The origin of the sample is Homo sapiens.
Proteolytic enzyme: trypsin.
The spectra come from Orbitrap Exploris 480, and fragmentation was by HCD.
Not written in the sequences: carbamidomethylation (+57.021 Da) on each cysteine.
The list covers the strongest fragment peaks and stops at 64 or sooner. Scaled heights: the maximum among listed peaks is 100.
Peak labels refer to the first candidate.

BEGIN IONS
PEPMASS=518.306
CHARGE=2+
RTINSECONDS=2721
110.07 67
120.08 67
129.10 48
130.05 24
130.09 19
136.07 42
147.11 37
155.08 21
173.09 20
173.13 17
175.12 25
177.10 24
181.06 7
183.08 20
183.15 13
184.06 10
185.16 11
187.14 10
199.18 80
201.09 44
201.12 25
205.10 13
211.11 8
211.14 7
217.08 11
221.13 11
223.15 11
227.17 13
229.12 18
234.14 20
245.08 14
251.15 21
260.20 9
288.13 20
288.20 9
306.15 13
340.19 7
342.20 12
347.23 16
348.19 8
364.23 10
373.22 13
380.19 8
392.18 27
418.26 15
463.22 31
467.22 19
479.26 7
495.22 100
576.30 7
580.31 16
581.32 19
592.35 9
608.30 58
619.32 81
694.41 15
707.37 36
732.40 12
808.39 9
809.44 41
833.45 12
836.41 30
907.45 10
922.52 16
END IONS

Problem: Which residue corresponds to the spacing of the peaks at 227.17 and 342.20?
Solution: For a gap of 115.03, the match is aspartate (D), with residue mass 115.03.

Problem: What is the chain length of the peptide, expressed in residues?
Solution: The peptide is 9 residues long.

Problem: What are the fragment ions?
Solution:
- 147.11: y1
- 234.14: y2
- 347.23: y3
- 418.26: y4
- 581.32: y5
- 694.41: y6
- 809.44: y7
- 922.52: y8
- 227.17: b2
- 342.20: b3
- 129.10: y1-H2O
- 130.09: y1-NH3
- 201.12: y4-NH3++
- 199.18: a2
- 348.19: int(LYA)
- 463.22: int(DLYA)
- 136.07: immonium Y

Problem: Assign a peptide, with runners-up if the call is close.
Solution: ILDLYALSK
P(correct): 0.99
Probably co-isolated: GFTIPEAFR (2+), giving y1 175.12, b2 205.10, b3 306.15, y5 619.32, y6 732.40, y7 833.45